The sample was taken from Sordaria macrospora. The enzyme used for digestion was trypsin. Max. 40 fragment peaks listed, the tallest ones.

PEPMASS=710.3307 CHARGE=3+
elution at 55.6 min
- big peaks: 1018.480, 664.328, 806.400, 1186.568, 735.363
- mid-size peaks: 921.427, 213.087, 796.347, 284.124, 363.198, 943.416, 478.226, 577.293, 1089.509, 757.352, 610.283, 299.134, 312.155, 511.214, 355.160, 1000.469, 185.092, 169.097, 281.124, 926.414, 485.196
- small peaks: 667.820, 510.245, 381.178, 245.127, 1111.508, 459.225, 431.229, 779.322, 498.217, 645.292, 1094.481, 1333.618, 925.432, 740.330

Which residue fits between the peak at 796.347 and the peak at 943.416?
Between the peaks lies a gap of 147.069, matching phenylalanine (F), for which the residue mass is 147.068.

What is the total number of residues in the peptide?
The peptide is 21 residues long.

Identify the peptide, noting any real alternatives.
ADPSNPDVFPAPDAASVDTSR (0.98)

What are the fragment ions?
363.198,y3 +TSR
478.226,y4 +D
577.293,y5 +V
664.328,y6 +S
735.363,y7 +A
806.400,y8 +A
921.427,y9 +D
1018.480,y10 +P
1089.509,y11 +A
1186.568,y12 +P
284.124,b3 +ADP
485.196,b5 +SN
796.347,b8 +PDV
943.416,b9 +F
1111.508,b11 +PA
245.127,y2-NH3
1000.469,y10-H2O
779.322,b8-NH3
1094.481,b11-NH3
169.097,int PA
185.092,int PS
213.087,int DP
281.124,int PSN-H2O
299.134,int PSN
312.155,int PDV
355.160,int APDA
381.178,int PAPD
459.225,int PDVF
511.214,int PSNPD
610.283,int PSNPDV

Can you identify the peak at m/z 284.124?
The signal at m/z 284.124 is annotated b3: the first 3 residues (ADP), charge 1+.

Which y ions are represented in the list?
y3, y4, y5, y6, y7, y8, y9, y10, y11 and y12.

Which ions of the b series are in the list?
b3, b5, b8, b9 and b11.

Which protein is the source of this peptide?
FAD dependent oxidoreductase domain-containing protein (SMACR_03406, A0A8S8ZWL2), residues 74 to 94.